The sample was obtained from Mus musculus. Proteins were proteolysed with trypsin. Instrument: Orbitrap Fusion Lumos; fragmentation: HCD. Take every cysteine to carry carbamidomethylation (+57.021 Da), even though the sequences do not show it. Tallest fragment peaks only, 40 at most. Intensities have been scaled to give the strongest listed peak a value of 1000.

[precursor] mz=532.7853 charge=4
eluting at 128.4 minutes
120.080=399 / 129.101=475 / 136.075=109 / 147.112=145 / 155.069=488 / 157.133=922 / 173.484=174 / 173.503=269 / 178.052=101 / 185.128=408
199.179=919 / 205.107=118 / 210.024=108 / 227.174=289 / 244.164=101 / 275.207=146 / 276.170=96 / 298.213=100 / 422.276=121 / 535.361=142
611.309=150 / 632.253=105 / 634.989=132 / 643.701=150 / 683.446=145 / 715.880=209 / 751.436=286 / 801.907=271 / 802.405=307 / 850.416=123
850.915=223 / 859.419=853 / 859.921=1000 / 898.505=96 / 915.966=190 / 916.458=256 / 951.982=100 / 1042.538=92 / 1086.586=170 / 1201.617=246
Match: IIALDGDTKN[+0.9840]STFSELFKK, almost certain, 98%
Modified residues: deamidation on N10; Monoisotopic mass: 2127.1100 Da; Precursor error: +1.0 ppm; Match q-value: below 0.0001; Source protein: Transketolase (Tkt, P40142); Location: 335-353; Precursor neutral mass: 2127.112 Da
Annotation: {"120.080": "imm(F)", "129.101": "y1-H2O", "147.112": "y1", "157.133": "int. IA-CO", "185.128": "int. IA", "199.179": "a2", "227.174": "b2", "275.207": "y2", "276.170": "int. FK", "298.213": "b3", "422.276": "y3", "535.361": "y4", "715.880": "y12 2+", "751.436": "y6", "801.907": "y14 2+", "802.405": "y14 2+ isotope", "850.416": "y15-H2O 2+", "850.915": "y15-H2O 2+ isotope", "859.419": "y15 2+", "859.921": "y15 2+ isotope", "898.505": "y7", "915.966": "y16 2+", "1042.538": "b10", "1086.586": "y9", "1201.617": "y10"}